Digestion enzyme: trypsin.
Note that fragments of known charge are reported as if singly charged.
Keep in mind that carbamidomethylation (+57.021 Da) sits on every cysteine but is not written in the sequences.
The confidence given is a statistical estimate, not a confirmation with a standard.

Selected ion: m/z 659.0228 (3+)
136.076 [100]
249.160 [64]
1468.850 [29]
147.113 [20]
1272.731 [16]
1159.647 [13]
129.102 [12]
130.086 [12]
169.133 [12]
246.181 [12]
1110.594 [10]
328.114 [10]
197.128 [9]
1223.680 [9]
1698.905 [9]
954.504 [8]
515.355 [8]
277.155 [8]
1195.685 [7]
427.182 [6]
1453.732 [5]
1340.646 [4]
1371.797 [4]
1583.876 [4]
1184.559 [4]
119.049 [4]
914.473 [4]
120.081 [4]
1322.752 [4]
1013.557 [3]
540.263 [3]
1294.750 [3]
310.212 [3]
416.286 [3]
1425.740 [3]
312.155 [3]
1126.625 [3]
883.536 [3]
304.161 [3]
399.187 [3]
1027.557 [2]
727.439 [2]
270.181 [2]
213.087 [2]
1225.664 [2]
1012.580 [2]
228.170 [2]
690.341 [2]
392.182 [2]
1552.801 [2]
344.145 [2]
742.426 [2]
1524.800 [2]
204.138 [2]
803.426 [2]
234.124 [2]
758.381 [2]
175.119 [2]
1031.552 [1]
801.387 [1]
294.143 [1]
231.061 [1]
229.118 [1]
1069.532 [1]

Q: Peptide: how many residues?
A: The peptide is 17 residues long.

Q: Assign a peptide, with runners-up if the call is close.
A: YIDDPVLFERPDVGLVK (high, 99%)

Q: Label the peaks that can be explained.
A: 120.081 imm F; 129.102 y1-H2O; 130.086 y1-NH3; 136.076 imm Y; 147.113 y1; 169.133 PV-CO internal; 197.128 PV internal; 213.087 DP internal; 228.170 y2-H2O; 229.118 ID internal; 231.061 DD internal; 246.181 y2; 249.160 a2; 270.181 VGL internal; 277.155 b2; 310.212 PVL internal; 312.155 DPV internal; 328.114 DDP internal; 344.145 IDD internal; 392.182 b3; 416.286 y4; 427.182 DDPV internal; 515.355 y5; 727.439 y7; 742.426 PVLFER internal; 883.536 y8; 1012.580 y9; 1159.647 y10; 1272.731 y11; 1371.797 y12; 1468.850 y13; 1583.876 y14; 1698.905 y15

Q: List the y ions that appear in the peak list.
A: y1, y2, y4, y5, y7, y8, y9, y10, y11, y12, y13, y14 and y15.